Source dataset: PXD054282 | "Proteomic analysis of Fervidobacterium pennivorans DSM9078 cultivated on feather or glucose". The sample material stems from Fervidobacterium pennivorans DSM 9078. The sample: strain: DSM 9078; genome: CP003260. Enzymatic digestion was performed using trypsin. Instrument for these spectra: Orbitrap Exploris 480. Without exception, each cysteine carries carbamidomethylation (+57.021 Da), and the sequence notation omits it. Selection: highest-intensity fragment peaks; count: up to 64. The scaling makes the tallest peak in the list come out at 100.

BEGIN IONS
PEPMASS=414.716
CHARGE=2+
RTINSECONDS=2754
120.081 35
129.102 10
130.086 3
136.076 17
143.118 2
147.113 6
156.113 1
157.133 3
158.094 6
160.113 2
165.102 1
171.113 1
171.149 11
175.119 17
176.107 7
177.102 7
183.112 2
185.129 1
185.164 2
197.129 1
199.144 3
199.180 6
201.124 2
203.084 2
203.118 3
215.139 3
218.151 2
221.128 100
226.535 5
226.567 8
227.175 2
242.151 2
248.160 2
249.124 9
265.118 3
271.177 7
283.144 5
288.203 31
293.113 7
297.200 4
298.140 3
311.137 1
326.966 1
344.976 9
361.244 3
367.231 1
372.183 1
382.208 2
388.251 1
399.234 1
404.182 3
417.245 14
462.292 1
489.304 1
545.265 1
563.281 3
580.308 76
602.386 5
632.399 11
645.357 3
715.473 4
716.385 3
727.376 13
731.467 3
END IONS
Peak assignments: y1 at 147.113, y5 at 580.308, y6 at 727.376, b2 at 249.124, y1-H2O at 129.102, y1-NH3 at 130.086, y5-NH3 at 563.281, a2 at 221.128, imm F at 120.081, imm Y at 136.076
Proposed sequence: TFGYNVK - 65%; TFYGNVK - 5%; something unlisted - 30%
Neutral mass: 827.417 Da